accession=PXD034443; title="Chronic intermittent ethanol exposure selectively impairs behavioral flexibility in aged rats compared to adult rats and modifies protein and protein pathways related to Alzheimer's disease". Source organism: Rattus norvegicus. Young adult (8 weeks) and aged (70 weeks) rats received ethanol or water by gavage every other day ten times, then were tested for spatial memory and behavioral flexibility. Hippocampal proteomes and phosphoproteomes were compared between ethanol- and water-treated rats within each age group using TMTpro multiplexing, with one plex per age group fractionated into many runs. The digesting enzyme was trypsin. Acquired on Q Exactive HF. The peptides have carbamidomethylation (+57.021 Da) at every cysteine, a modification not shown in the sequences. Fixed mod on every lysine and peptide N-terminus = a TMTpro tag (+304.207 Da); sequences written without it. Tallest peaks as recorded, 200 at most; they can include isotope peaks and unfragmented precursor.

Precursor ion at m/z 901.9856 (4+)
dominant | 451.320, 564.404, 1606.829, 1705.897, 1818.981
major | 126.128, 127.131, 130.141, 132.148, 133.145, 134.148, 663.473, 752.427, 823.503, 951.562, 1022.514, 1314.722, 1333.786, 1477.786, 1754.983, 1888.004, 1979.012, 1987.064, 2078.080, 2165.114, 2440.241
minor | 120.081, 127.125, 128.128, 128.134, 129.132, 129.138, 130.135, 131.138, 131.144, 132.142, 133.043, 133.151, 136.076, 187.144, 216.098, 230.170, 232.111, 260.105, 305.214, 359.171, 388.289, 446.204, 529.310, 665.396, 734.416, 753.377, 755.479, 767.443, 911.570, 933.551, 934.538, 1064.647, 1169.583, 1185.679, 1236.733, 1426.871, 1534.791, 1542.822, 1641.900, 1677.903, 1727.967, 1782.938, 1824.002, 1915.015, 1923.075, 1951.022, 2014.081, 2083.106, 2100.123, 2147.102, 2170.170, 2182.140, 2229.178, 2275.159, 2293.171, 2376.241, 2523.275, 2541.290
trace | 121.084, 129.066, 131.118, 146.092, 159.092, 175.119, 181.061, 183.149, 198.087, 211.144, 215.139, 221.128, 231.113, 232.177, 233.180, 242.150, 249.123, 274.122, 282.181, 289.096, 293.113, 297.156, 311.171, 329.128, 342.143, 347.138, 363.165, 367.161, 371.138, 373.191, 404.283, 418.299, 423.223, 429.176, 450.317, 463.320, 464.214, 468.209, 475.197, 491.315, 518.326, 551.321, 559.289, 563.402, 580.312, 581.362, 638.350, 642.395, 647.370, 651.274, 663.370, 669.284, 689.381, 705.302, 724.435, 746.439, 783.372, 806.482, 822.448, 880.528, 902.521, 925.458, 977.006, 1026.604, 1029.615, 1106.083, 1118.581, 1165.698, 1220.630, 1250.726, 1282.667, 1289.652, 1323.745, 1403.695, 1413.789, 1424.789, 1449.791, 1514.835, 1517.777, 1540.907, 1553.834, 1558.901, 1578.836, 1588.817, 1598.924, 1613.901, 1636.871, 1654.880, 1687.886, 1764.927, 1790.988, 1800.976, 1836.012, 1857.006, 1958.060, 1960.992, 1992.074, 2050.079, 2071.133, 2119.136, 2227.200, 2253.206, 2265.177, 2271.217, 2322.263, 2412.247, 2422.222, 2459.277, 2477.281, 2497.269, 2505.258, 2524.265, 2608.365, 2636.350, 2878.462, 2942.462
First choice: SVM(+15.99)DKEYEVLCVSQFTLQCVLK (very high)
PTMs: oxidation on M3
Calculated monoisotopic mass: 3603.9172 Da
Matched intensity: 75%
Bonds covered: 20 of 21
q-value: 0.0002
Order taken from the database: S1-V2
Peaks accounted for: 451.32 (y1); 564.40 (y2); 663.47 (y3); 823.50 (y4); 951.56 (y5); 1064.65 (y6); 1165.70 (y7); 491.32 (b2); 638.35 (b3); 753.38 (b4); 1185.68 (b5); 1314.72 (b6); 1477.79 (b7); 1606.83 (b8); 1705.90 (b9); 1818.98 (b10); 1979.01 (b11); 2078.08 (b12); 2165.11 (b13); 2293.17 (b14); 2440.24 (b15); 1220.63 (b15^2); 2541.29 (b16); 2942.46 (b19); 806.48 (y4-17); 934.54 (y5-17); 689.38 (b4-64); 1250.73 (b6-64); 1413.79 (b7-64); 1542.82 (b8-64); 1588.82 (b8-18); 1641.90 (b9-64); 1687.89 (b9-18); 1754.98 (b10-64); 1800.98 (b10-18); 1915.02 (b11-64); 1960.99 (b11-18); 2014.08 (b12-64); 2147.10 (b13-18); 2229.18 (b14-64); 2275.16 (b14-18); 2376.24 (b15-64); 2422.22 (b15-18); 2477.28 (b16-64); 2523.28 (b16-18); 2636.35 (b17-18); 2878.46 (b19-64); 463.32 (a2); 1449.79 (a7); 1578.84 (a8); 1677.90 (a9); 1790.99 (a10); 1951.02 (a11); 2050.08 (a12); 2265.18 (a14); 2412.25 (a15); 187.14 (internal TL-28); 198.09 (internal SQ-18); 215.14 (internal TL); 216.10 (internal SQ); 221.13 (internal FT-28); 231.11 (internal FT-18); 232.11 (internal CV-28); 242.15 (internal LQ); 249.12 (internal FT); 260.11 (internal CV); 274.12 (internal LC); 289.10 (internal QC); 293.11 (internal EY); 329.13 (internal CVS-18); 347.14 (internal CVS); 363.17 (internal SQF); 373.19 (internal VLC); 464.21 (internal SQFT); 475.20 (internal CVSQ); 120.08 (immonium F); 133.04 (immonium C(cam)); 136.08 (immonium Y); 305.21 (cleaved tag); 126.13 (reporter); 127.13 (reporter); 127.13 (reporter); 128.13 (reporter); 128.13 (reporter); 129.13 (reporter); 129.14 (reporter); 130.14 (reporter); 130.14 (reporter); 131.14 (reporter); 131.14 (reporter); 132.14 (reporter); 132.15 (reporter); 133.15 (reporter); 133.15 (reporter); 134.15 (reporter); 121.08 (immonium F iso1); 2524.27 (b16-18 iso1)